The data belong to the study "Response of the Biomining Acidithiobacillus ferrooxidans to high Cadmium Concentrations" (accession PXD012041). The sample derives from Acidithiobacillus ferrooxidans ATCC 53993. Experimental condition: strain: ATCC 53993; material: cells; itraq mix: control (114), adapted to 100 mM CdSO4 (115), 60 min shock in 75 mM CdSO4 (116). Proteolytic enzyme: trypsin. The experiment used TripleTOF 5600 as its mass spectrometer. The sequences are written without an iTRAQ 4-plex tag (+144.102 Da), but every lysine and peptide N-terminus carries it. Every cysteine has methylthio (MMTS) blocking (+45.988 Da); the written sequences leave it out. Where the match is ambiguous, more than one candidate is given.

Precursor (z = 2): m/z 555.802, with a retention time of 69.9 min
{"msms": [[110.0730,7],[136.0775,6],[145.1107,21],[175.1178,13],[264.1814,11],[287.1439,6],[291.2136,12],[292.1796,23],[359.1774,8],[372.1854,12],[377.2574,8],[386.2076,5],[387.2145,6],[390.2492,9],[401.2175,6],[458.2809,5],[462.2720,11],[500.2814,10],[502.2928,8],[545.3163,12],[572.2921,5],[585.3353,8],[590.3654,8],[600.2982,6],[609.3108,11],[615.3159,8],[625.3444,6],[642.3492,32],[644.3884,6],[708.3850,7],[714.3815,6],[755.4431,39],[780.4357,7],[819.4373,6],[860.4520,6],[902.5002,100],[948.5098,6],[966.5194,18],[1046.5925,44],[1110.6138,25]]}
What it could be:
1. FIGM(ox)VVER (confidence 0.99)
Modifications: oxidation on M4
Formula: C47[13C]3H83N12[15N]O13S
Calculated monoisotopic mass: 1109.6025 Da
Share of listed intensity explained: 27%
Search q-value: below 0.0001
Precursor neutral mass: 1109.589 Da
Annotation: 175.1178 is y1 +R; 502.2928 is y4 +VVE; 819.4373 is y7 +IGM(ox); 292.1796 is b1 +F; 609.3108 is b4 +IGM(ox); 708.3850 is b5 +V; 386.2076 is y3-17; 585.3353 is y5-64; 642.3492 is y6-64; 401.2175 is y7-18^2+; 545.3163 is b4-64; 644.3884 is b5-64; 264.1814 is a1